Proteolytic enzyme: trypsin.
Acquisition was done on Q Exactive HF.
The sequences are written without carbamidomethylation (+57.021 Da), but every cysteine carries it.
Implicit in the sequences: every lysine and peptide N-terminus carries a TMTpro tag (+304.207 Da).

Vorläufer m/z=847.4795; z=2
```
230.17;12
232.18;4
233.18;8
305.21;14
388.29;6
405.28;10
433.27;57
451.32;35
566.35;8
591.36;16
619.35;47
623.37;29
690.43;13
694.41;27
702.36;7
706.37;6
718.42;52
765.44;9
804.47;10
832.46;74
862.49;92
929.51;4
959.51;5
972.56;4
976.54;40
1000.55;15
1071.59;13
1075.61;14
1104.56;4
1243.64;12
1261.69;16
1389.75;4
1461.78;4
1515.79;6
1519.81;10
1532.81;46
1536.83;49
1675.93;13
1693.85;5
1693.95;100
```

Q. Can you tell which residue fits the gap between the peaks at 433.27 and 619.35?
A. The gap is 186.08, which matches tryptophan (W), residue mass 186.08.

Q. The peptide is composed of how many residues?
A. Number of residues: 10.

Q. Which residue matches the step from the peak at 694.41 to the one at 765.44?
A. The difference is 71.03, which corresponds to alanine (A), residue mass 71.04.

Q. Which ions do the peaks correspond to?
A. 451.32 is y1, 566.35 is y2, 623.37 is y3, 694.41 is y4, 765.44 is y5, 862.49 is y6, 976.54 is y7, 1075.61 is y8, 1261.69 is y9, 433.27 is b1, 619.35 is b2, 718.42 is b3, 832.46 is b4, 929.51 is b5, 1000.55 is b6, 1071.59 is b7, 1243.64 is b9, 959.51 is y7-NH3, 405.28 is a1, 591.36 is a2, 690.43 is a3, 804.47 is a4, 972.56 is a6, 1693.95 is precursor, 305.21 is tag ion

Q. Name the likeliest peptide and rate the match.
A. QWVNPAAGDK (99%)

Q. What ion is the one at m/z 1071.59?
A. m/z 1071.59 is labelled b7, which refers to the first 7 residues (QWVNPAA), charge 1+.

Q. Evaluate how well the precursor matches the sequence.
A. The error is 0.0 ppm relative to the theoretical m/z of 847.4795.

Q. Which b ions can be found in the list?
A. b1, b2, b3, b4, b5, b6, b7 and b9.

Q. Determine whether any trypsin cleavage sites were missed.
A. No site was missed.